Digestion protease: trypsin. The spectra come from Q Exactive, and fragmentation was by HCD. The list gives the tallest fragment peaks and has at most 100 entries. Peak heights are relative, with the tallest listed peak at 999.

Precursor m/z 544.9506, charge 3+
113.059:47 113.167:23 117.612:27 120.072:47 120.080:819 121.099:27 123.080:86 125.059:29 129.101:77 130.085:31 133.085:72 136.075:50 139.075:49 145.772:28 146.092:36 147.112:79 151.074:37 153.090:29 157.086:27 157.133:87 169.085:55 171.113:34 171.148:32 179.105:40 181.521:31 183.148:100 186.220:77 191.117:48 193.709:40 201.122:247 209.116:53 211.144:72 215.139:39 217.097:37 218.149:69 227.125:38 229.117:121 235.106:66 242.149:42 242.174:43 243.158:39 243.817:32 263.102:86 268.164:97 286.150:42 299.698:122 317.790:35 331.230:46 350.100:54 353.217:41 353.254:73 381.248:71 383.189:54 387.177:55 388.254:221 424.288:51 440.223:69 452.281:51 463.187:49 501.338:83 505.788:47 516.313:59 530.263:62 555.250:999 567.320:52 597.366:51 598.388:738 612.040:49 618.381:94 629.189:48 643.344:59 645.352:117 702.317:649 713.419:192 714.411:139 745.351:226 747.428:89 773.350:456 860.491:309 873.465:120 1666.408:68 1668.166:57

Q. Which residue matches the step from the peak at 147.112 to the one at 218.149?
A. That is a gap of 71.037, so it matches alanine (A) (residue mass 71.037).

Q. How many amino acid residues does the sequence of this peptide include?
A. 15 amino acid residues.

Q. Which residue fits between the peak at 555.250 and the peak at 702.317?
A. The residue matching the gap of 147.067 is phenylalanine (F), residue mass 147.068.

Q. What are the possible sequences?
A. {"REPGDFAFDPLGLAK": 0.99}

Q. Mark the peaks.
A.
b5 555.25
immonium F 120.08
y6 598.39
b6 702.32
b7 773.35
y8 860.49
y2-NH3 201.12
y4 388.25
y7 713.42
y6 2+ 299.70
int. PL-CO 183.15
int. PLG 268.16
int. DF 263.10
y5 501.34
y1 147.11
y1-H2O 129.10
int. PL 211.14
int. PLGL 381.25
y2 218.15
b4 440.22
int. DF-CO 235.11
b7 2+ 387.18
int. DPLG 383.19
int. PLGLA 452.28
y3 331.23
b2 286.15
int. GLA 242.15
int. LG 171.11
y1-NH3 130.09